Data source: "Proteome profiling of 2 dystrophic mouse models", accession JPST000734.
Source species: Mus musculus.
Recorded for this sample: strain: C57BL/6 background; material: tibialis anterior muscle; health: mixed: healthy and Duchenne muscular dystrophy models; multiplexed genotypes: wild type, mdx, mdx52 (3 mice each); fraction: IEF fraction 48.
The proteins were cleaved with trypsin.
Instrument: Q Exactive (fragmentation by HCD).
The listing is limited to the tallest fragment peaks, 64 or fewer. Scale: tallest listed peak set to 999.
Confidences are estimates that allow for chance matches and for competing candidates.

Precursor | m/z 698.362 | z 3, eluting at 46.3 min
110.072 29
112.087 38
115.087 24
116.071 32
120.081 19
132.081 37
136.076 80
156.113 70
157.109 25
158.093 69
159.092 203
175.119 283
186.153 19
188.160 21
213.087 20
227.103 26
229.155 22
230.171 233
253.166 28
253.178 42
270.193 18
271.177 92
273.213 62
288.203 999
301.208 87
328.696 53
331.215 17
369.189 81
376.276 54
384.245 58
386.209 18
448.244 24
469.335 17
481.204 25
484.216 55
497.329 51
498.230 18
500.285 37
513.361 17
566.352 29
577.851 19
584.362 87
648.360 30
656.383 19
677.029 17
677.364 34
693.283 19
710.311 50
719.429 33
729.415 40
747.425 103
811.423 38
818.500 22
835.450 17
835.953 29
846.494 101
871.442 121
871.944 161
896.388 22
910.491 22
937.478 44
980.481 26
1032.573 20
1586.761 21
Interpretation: [+229.1629]-AM[+15.9949]LSYVWPEDRPDLR [confident, 99%]
Mods: a TMT 6/10/11-plex tag on the N-terminus and oxidation on M2
Monoisotopic mass: 2092.0615 Da
Intensity explained: 75%
Bond coverage: 10 of 14
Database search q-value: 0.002
Stretches of unproven order: L3-S4, W7-E9, P12-D13
Matched peaks: 112.087 (imm. R-NH3) | 136.076 (imm. Y) | 157.109 (y1-H2O) | 158.093 (y1-NH3) | 159.092 (imm. W) | 175.119 (y1) | 213.087 (PD internal) | 227.103 (PE internal) | 230.171 (intact tag) | 270.193 (y2-H2O) | 271.177 (y2-NH3) | 273.213 (a1) | 288.203 (y2) | 301.208 (b1) | 328.696 (y5^2) | 369.189 (DRP internal) | 384.245 (b2-CH4SO) | 386.209 (y6^2) | 448.244 (b2) | 484.216 (DRPD internal) | 497.329 (b3-CH4SO) | 498.230 (PEDR internal) | 500.285 (y4) | 584.362 (b4-CH4SO) | 648.360 (b4) | 656.383 (y5) | 677.029 (prec-CH4SO^3) | 677.364 (prec-CH4SO^3+i) | 710.311 (PEDRPD internal) | 747.425 (b5-CH4SO) | 811.423 (b5) | 846.494 (b6-CH4SO) | 910.491 (b6) | 980.481 (y8-NH3) | 1032.573 (b7-CH4SO)